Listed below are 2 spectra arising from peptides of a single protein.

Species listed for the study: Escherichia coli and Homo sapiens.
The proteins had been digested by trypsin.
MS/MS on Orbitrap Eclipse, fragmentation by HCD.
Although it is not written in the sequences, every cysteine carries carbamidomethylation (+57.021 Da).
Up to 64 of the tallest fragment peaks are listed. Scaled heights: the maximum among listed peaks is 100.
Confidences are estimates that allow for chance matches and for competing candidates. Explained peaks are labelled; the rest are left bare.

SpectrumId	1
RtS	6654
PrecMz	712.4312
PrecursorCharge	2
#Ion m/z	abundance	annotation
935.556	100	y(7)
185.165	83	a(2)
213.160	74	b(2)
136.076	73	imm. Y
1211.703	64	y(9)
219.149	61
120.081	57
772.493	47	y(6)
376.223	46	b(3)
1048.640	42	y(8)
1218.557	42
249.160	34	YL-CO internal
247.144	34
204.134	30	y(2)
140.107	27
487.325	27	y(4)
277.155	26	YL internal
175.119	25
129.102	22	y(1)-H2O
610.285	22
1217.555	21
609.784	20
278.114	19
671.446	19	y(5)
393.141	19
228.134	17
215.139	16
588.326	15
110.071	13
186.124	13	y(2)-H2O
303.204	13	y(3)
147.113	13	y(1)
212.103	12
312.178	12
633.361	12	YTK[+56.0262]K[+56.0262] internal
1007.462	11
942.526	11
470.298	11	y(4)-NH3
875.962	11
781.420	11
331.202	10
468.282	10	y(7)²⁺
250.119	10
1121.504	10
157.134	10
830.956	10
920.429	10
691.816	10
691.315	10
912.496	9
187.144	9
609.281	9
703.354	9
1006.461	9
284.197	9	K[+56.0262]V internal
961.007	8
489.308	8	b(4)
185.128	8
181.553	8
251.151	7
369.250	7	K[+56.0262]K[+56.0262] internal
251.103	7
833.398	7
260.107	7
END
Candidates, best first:
1. IVYLYTK[+56.0262]K[+56.0262]VGK, probability 0.90

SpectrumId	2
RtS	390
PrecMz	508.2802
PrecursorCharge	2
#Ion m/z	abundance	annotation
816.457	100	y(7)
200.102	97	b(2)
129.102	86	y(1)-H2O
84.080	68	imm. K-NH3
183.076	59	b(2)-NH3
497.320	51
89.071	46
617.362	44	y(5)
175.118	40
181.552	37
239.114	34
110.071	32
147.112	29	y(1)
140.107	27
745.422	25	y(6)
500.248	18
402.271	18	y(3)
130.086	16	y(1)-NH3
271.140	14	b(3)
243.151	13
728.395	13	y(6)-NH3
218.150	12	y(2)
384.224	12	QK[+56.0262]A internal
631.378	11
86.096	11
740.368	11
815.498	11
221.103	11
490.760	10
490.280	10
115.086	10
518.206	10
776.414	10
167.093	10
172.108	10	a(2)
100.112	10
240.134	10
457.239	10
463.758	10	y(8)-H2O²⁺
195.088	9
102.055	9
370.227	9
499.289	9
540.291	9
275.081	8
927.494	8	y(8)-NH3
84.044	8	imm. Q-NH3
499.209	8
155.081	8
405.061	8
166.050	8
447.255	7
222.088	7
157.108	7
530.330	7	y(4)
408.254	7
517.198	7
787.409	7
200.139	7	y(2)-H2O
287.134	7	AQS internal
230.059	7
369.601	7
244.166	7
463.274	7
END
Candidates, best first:
1. AQAQSQK[+56.0262]AK, probability 0.90

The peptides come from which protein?
Large ribosomal subunit protein eL34 (RPL34, P49207, Homo sapiens).

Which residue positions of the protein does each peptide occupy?
IVYLYTKKVGK (30-40), AQAQSQKAK (109-117).

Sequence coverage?
covered=20; length=117 residues; coverage=17%